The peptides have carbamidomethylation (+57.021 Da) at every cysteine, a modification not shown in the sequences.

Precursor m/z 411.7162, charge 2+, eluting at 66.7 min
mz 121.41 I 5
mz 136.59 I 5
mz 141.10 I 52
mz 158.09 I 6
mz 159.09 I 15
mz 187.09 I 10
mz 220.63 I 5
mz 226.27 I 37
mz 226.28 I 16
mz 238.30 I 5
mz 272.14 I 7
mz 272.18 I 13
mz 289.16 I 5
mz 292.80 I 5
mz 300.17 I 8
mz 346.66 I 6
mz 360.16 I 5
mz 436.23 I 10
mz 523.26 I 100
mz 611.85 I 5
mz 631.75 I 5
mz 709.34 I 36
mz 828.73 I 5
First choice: IWSFGGR
Chance of being right: 99%
Mods: none; Chemical formula: C39H55N11O9; Calculated mass: 821.4184 Da; Explained intensity: 56%; Bonds covered: 4 of 6; Protein: Eukaryotic translation initiation factor 3 subunit B (CHLRE_03g190100v5, A8IRV6); Protein positions: 592-598; Species: Chlamydomonas reinhardtii; Order not fixed by the main ion series: G5-R7
Fragment assignments: 158.09 y1-NH3, 159.09 immonium W, 272.14 y3-NH3, 272.18 a2, 289.16 y3, 300.17 b2, 346.66 y6-NH3 2+, 436.23 y4, 523.26 y5, 709.34 y6

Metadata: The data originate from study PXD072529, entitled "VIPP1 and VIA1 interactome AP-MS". Species in the dataset: Synechocystis sp. PCC 6803 and Chlamydomonas reinhardtii. Conditions of this sample: extract: co-immunoprecipitation eluate, in-gel trypsin digest. Digestion of the proteins employed trypsin. Fragmentation was carried out by HCD.